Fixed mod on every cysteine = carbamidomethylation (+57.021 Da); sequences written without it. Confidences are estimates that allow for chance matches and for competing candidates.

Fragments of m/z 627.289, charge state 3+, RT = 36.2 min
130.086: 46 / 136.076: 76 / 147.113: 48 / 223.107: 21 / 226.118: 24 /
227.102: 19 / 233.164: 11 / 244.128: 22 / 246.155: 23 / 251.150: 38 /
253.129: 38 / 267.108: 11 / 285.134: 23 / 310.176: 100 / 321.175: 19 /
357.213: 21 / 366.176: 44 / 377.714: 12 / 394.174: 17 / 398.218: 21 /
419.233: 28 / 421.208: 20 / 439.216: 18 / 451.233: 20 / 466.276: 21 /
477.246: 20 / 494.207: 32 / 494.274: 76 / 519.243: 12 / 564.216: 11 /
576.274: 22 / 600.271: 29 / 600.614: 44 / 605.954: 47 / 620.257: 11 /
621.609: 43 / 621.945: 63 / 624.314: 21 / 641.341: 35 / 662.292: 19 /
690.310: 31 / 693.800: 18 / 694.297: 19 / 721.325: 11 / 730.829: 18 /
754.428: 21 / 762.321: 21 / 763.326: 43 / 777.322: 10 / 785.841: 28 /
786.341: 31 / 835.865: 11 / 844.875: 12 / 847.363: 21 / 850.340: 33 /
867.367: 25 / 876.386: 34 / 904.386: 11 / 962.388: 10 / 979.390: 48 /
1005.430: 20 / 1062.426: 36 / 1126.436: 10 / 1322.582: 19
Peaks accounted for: y(1)-NH3 130.086, imm. Y 136.076, y(1) 147.113, b(2)-H2O 226.118, b(2)-NH3 227.102, b(2) 244.128, int(LH) 251.150, int(HE) 267.108, int(HF) 285.134, y(2) 310.176, b(5)(2+) 321.175, b(3) 357.213, int(DLH) 366.176, b(6)(2+) 377.714, int(LHF) 398.218, y(3)-H2O 421.208, y(3) 439.216, b(7)(2+) 451.233, a(4) 466.276, b(4)-NH3 477.246, b(4) 494.274, y(4) 576.274, precursor-CH4SO(3+) 605.954, y(9)(2+) 620.257, precursor-NH3(3+) 621.609, precursor-NH3(3+) isotope 621.945, b(5)-NH3 624.314, b(5) 641.341, y(5) 690.310, y(10)(2+) 693.800, y(10)(2+) isotope 694.297, b(11)(2+) 721.325, b(6) 754.428, y(11)(2+) 762.321, b(12)-NH3(2+) 777.322, b(12)(2+) 785.841, b(12)(2+) isotope 786.341, y(6) 850.340, b(13)(2+) 867.367, y(13)(2+) 876.386, y(7) 979.390, y(8)-CH4SO 1062.426, y(8) 1126.436, y(10)-CH4SO 1322.582
Best match: KDLHFLM(ox)ECNHEYK (confident)
Calculated monoisotopic mass: 1878.8393 Da
Matched intensity: 76%
Bonds covered: 13 of 13
Protein match: Sorting nexin-9 (SNX9, Q9Y5X1)
Position in protein: 484-497
Neutral mass: 1878.845 Da
Order taken from the database: none

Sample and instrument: organism=Homo sapiens. Sample conditions: strain: LoVo. Cleaved with trypsin. How were the ions fragmented? By HCD.